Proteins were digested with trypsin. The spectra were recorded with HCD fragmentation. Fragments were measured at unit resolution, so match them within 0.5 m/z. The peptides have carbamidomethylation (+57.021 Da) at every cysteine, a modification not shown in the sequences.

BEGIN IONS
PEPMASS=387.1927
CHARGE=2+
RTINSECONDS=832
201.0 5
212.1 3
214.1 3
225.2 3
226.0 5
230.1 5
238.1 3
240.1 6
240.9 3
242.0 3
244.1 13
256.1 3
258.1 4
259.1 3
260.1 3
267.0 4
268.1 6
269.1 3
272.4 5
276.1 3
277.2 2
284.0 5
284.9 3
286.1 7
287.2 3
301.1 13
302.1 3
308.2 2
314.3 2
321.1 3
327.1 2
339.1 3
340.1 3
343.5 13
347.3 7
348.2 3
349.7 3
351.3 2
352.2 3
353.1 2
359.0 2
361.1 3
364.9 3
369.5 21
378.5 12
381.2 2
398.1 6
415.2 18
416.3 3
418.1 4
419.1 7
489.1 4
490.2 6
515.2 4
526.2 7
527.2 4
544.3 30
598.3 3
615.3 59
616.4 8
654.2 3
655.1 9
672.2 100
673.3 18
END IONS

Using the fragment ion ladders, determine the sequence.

With a charge of 2+, the precursor at m/z 387.1927 amounts to 772.371 Da as a neutral molecule.

y series from the C-terminal end, starting value H2O + H+ (19.018):
y2 244.1: +225.1 = a gap that could be K/Q + P
y3 301.1: +57.0 = G
y4 415.2: +114.1 = N
y5 544.3: +129.1 = E
y6 615.3: +71.0 = A
y7 672.2: +56.9 = G
Spacing between the final y ion and MH+: 101.2 = T

Together the steps give TGAENG{225.1}, with each open stretch written as its mass.

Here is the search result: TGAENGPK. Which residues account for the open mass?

225.1 Da is PK, whose residues add up to 225.148.
The peptide's calculated mass is 772.372 Da.

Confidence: 0.99
Annotation:
212.1  b3-H2O
230.1  b3
244.1  y2
301.1  y3
378.5  precursor-H2O++
415.2  y4
416.3  y4 isotope
544.3  y5
598.3  y6-NH3
615.3  y6
616.4  y6 isotope
672.2  y7
673.3  y7 isotope